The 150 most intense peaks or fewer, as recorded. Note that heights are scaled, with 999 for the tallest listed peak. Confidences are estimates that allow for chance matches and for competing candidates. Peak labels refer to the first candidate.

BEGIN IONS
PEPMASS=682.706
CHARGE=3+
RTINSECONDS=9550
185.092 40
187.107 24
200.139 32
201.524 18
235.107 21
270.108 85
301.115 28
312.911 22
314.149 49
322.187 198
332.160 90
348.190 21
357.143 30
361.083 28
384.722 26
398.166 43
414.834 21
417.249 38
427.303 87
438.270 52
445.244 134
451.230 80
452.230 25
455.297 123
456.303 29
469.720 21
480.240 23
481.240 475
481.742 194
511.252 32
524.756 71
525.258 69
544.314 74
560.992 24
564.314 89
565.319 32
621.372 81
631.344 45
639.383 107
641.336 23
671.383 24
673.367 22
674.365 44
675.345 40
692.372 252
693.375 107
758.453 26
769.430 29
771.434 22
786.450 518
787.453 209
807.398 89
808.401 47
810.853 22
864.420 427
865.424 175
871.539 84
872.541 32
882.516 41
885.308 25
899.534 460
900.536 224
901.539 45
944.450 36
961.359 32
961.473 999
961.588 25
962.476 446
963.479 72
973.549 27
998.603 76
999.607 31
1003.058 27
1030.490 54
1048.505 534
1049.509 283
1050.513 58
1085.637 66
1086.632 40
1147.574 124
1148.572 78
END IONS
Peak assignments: 322.187 (y2); 451.230 (y3); 564.314 (y4); 692.372 (y5); 807.398 (y6); 864.420 (y7); 961.473 (y8); 481.240 (y8(2+)); 1048.505 (y9); 524.756 (y9(2+)); 1147.574 (y10); 455.297 (b4); 639.383 (b6); 786.450 (b7); 899.534 (b8); 998.603 (b9); 1085.637 (b10); 674.365 (y5-H2O); 675.345 (y5-NH3); 944.450 (y8-NH3); 1030.490 (y9-H2O); 438.270 (b4-NH3); 621.372 (b6-H2O); 769.430 (b7-NH3); 384.722 (b7-H2O(2+)); 882.516 (b8-NH3); 427.303 (a4); 758.453 (a7); 871.539 (a8); 185.092 (internal PS); 187.107 (internal VS); 235.107 (internal SF); 270.108 (internal PGD); 301.115 (internal GDQ); 314.149 (internal PSF-H2O); 332.160 (internal PSF); 348.190 (internal SFL); 357.143 (internal SPGD); 398.166 (internal PGDQ); 445.244 (internal IPSF); 511.252 (internal PGDQI); 544.314 (internal PSFLV); 631.344 (internal PSFLVS); 452.230 (y3 13C); 456.303 (b4 13C); 481.742 (y8(2+) 13C); 525.258 (y9(2+) 13C); 565.319 (y4 13C); 693.375 (y5 13C); 787.453 (b7 13C); 808.401 (y6 13C); 865.424 (y7 13C); 872.541 (a8 13C); 900.536 (b8 13C); 901.539 (b8 13C2); 962.476 (y8 13C); 963.479 (y8 13C2); 999.607 (b9 13C); 1049.509 (y9 13C); 1050.513 (y9 13C2); 1086.632 (b10 13C); 1148.572 (y10 13C)
Suggested sequence: KVNIPSFLVSPGDQIEFR - confident
Modifications: none
Calculated monoisotopic mass: 2045.0946 Da
Backbone bonds with an ion: 12 of 17
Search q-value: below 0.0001
Source protein: Small ribosomal subunit protein uS4 (rpsD, P59129)
Species: Chlorobaculum tepidum
Observed mass: 2045.096 Da
Order taken from the database: K1-I4, P5-S6, F17-R18

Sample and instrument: Species sampled: Chlorobaculum tepidum TLS. The sample: material: whole cell lysate; time: 20 hours post incubation. Proteolytic enzyme: trypsin. MS/MS fragmentation: HCD.